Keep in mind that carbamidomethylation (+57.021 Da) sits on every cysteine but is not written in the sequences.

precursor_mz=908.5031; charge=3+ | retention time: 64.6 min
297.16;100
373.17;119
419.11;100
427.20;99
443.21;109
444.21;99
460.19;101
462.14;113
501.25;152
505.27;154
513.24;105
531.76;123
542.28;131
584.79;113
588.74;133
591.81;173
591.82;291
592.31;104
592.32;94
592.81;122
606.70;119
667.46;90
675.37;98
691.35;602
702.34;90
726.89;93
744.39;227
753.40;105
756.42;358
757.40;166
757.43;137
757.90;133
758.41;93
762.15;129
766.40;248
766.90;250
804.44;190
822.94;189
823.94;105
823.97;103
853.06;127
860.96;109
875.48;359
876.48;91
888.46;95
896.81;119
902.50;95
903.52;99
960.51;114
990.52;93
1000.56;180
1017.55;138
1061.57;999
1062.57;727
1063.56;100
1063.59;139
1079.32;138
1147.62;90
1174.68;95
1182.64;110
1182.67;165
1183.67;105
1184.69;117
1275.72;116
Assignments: 505.27 y_5, 691.35 y_6, 804.44 y_7, 875.48 y_8, 1061.57 y_9, 1174.68 y_10, 1275.72 y_11, 756.42 b_6, 1000.56 b_8, 960.51 b_16++, 1017.55 b_17++, 1182.67 b_10-H2O, 766.40 b_13-H2O++, 822.94 b_14-H2O++, 902.50 p-H2O+++, 757.40 b_6 13C, 876.48 y_8 13C, 1062.57 y_9 13C, 1183.67 b_10-H2O 13C
Proposed sequence: PILFWVMLTVFTTIWALWATSVK (strong)
Precursor mass error: -3.2 ppm
Explained intensity: 48%
Bond coverage: 9 of 22
Source protein: PSII 6.1 kDa protein (psbW, D8VER0)
Observed mass: 2722.487 Da
Stretches of unproven order: P1-V6, M7-L8, T9-T12, A19-K23

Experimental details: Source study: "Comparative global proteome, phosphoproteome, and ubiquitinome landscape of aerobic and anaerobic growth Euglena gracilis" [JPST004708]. organism=Euglena gracilis. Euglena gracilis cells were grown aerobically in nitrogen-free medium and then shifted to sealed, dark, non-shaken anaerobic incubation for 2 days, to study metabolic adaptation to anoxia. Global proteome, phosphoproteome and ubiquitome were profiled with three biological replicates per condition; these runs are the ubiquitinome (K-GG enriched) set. The sample: strain: NIES-48; material: cells; treatment: aerobic; medium: nitrogen-free modified Cramer-Myers medium pH 3.5; extract: K-epsilon-GG ubiquitin remnant peptide enrichment; method: timsTOF HT, 60 min gradient, DDA. Protease for the digest: trypsin. Fragment m/z values are accurate only to about 0.5.